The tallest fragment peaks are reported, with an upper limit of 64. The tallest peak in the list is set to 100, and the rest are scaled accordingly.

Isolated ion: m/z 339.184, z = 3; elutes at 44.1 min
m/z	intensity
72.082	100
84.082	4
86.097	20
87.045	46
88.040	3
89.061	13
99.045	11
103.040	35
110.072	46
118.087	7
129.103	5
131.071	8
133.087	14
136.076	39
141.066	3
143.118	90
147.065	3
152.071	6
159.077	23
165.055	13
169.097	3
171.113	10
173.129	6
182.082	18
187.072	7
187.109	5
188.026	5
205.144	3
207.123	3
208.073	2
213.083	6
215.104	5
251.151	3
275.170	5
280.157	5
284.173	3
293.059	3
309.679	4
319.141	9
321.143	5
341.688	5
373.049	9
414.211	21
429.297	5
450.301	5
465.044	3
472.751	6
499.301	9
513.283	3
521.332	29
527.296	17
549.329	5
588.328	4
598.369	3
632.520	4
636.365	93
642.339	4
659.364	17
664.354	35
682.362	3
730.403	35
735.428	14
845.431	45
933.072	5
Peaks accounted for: 182.082 y1, 319.141 y2, 588.328 y4, 659.364 y5, 730.403 y6, 845.431 y7, 472.751 y8++, 171.113 b2, 642.339 y5-NH3, 414.211 y7-H2O++, 143.118 a2, 159.077 DA-CO internal, 187.072 DA internal, 187.109 VD-CO internal, 215.104 VD internal, 251.151 LH internal, 72.082 imm(V), 86.097 imm(L/I), 88.040 imm(D), 110.072 imm(H), 136.076 imm(Y)
Proposed peptide: AVDAARLHY, 99%
PTMs: none | Calculated monoisotopic mass: 1014.5247 Da | Bond coverage: 7 of 8 | Protein: WASH complex subunit 4 (WASHC4, Q2M389) | Observed mass: 1014.530 Da | Order not shown by the fragments: R6-L7

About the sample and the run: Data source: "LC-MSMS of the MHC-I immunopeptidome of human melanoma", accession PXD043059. Species sampled: Homo sapiens. Sample details: extract: MHC class I immunoprecipitated peptides. Enzyme: none (no digestion step). The experiment used orbitrap as its mass spectrometer.